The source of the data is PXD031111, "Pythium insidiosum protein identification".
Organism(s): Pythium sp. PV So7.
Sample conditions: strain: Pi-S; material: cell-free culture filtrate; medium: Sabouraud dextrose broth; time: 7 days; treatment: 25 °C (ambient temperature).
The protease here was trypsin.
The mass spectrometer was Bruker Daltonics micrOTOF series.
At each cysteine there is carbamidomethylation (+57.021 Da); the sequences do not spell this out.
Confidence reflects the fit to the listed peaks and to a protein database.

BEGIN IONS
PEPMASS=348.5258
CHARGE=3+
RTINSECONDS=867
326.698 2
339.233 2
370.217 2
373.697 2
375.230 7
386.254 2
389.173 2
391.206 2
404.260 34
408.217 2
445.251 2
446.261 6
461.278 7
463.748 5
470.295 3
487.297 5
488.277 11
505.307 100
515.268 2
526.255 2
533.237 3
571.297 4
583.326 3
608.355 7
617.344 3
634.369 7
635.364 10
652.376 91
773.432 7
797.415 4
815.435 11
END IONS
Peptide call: VEYFTTKR (0.98)
PTMs: none; Chemical formula: C48H74N12O14; Monoisotopic mass: 1042.5447 Da; Error: +10.4 ppm; Intensity explained: 77%; Bond coverage: 4 of 7; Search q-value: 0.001; Protein match: Transglutaminase elicitor (P43SY_010364, A0AAD5L8X1); Location: 370-377; Observed mass: 1042.556 Da; Residues the ladder does not order: V1-E2, T6-R8
Peaks accounted for: 404.260 = y(3) +TKR, 505.307 = y(4) +T, 652.376 = y(5) +F, 815.435 = y(6) +Y, 408.217 = y(6)^2, 386.254 = y(3)-H2O, 487.297 = y(4)-H2O, 488.277 = y(4)-NH3, 634.369 = y(5)-H2O, 797.415 = y(6)-H2O